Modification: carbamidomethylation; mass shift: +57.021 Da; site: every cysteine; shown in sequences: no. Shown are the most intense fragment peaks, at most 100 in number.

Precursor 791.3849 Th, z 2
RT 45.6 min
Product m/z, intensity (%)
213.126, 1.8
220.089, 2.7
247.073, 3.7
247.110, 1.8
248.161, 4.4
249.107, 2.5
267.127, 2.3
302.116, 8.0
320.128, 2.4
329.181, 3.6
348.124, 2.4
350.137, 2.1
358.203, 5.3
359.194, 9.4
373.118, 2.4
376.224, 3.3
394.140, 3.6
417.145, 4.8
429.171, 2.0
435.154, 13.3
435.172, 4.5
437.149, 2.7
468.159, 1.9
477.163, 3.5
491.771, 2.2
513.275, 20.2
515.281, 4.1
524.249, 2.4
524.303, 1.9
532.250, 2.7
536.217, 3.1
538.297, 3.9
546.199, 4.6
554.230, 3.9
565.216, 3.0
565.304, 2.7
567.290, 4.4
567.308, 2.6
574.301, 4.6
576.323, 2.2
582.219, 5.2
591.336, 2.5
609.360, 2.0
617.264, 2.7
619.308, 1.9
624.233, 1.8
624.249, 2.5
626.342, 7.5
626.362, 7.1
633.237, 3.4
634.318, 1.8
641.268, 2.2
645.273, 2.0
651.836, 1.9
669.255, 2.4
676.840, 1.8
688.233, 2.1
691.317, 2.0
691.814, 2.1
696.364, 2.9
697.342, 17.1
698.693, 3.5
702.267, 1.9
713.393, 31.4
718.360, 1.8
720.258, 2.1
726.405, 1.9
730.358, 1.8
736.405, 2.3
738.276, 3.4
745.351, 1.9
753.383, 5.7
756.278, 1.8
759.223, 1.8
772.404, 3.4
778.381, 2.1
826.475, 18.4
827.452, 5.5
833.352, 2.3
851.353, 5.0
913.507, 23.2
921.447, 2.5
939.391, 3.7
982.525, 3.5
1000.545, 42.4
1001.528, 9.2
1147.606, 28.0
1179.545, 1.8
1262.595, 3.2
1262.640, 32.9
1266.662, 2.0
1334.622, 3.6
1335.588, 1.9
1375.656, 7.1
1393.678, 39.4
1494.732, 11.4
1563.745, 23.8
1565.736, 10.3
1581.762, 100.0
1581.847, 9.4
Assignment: STMDFSSLSLHQTK [firm]
Modified residues: none; Elemental formula: C67H108N18O24S; Monoisotopic mass: 1580.7505 Da; Precursor error: +3.0 ppm; Share of listed intensity explained: 69%; Stretches of unproven order: T13-K14
What each peak is:
248.161  y2
376.224  y3
513.275  y4
626.362  y5
713.393  y6
826.475  y7
913.507  y8
1000.545  y9
1147.606  y10
574.301  y10(2+)
1262.640  y11
1393.678  y12
697.342  y12(2+)
1494.732  y13
320.128  b3
435.154  b4
582.219  b5
669.255  b6
756.278  b7
1334.622  b12
358.203  y3-18
359.194  y3-17
696.364  y6-17
982.525  y9-18
491.771  y9-18(2+)
565.304  y10-18(2+)
1375.656  y12-18
302.116  b3-18
417.145  b4-18
738.276  b7-18
851.353  b8-18
554.230  a5
1581.762  parent
247.073  internal MD
348.124  internal TMD
350.137  internal DFS
394.140  internal MDF

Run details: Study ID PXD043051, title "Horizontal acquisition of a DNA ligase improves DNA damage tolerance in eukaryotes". Sample source (organism): Adineta vaga. Sample conditions: material: whole animal soluble protein extract. Enzymatic digestion was performed using trypsin. The mass spectrometer used for acquisition was timsTOF Pro.